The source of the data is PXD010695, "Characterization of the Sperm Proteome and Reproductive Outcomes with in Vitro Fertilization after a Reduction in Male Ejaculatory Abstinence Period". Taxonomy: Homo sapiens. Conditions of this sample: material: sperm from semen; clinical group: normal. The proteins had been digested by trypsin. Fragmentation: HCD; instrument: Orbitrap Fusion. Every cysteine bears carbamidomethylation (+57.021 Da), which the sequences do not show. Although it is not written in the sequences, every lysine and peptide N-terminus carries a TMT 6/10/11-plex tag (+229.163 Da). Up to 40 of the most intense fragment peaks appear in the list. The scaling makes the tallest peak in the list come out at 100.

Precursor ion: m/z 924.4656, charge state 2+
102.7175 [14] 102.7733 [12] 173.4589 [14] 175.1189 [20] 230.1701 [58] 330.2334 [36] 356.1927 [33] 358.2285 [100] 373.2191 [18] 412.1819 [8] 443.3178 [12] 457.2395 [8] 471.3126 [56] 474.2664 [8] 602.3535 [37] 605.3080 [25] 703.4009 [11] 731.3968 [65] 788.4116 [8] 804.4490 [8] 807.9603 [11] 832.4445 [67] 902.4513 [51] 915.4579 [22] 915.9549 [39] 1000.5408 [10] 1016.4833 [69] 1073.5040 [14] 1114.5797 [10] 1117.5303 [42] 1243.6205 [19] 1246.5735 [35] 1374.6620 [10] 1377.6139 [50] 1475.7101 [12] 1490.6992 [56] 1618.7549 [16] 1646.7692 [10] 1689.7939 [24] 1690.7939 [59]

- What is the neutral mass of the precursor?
  It comes to 1846.917 Da, via (m/z − 1.00728) × 2.

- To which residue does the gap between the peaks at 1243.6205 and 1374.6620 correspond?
  Subtraction gives 131.0415, which matches the residue mass of methionine (M) (131.0405).

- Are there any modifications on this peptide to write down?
  Negative.

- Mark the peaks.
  {"b1": 358.2285, "y9": 1016.4833, "b5": 832.4445, "b4": 731.3968, "tag ion": 230.1701, "b2": 471.3126, "y13": 1490.6992, "y12": 1377.6139, "y10": 1117.5303, "parent-NH3 2+": 915.9549, "b3": 602.3535, "a1": 330.2334, "y11": 1246.5735, "y3-NH3": 356.1927, "y5": 605.3080, "parent-H2O 2+": 915.4579, "y1": 175.1189, "b9": 1243.6205, "y3": 373.2191, "a2": 443.3178, "b11": 1475.7101, "a4": 703.4009, "b7": 1000.5408, "b10": 1374.6620, "b8": 1114.5797, "y4": 474.2664, "a5": 804.4490, "y4-NH3": 457.2395, "int. PANE": 412.1819}

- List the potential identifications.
  QLMETPANEMTPTR
ID confidence: very strong